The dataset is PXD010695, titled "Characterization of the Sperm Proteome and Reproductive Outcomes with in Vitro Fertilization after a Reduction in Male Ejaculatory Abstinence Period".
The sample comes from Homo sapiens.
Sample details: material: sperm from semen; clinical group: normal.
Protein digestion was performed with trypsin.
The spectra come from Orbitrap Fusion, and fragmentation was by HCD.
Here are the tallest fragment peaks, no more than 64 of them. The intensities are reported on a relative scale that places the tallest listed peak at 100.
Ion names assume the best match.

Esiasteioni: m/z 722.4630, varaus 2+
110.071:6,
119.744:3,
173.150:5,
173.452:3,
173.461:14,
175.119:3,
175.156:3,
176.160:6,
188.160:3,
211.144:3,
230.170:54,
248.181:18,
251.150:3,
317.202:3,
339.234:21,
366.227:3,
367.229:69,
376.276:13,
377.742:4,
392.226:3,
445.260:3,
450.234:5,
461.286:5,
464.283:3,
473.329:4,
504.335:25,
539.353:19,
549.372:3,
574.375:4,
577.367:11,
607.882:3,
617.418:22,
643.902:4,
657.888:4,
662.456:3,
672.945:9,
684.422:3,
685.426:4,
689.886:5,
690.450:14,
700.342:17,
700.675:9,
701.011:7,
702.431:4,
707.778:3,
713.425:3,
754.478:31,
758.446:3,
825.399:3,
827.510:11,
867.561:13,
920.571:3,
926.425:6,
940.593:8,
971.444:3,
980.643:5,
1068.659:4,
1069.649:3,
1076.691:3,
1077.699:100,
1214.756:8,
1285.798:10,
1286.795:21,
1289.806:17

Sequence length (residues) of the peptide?
8 residues long.

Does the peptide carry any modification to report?
Yes. On the peptide: a TMT 6/10/11-plex tag on the N-terminus and a TMT 6/10/11-plex tag on K8.

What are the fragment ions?
110.071	immonium H
211.144	PL internal
230.170	cleaved tag
251.150	LH internal
339.234	a1
367.229	b1
376.276	y1
377.742	y4++
461.286	PLLH internal
464.283	b2
504.335	y2
539.353	y7++
549.372	a3
574.375	PLLHI internal
577.367	b3
617.418	y3
662.456	a4
690.450	b4
702.431	PLLHIQ internal
754.478	y4
827.510	b5
867.561	y5
940.593	b6
980.643	y6
1068.659	b7
1077.699	y7

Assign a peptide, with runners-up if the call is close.
(+229.16)-HPLLHIQK(+229.16)
Conf.: 0.99

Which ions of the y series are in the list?
y1, y2, y3, y4, y5, y6 and y7.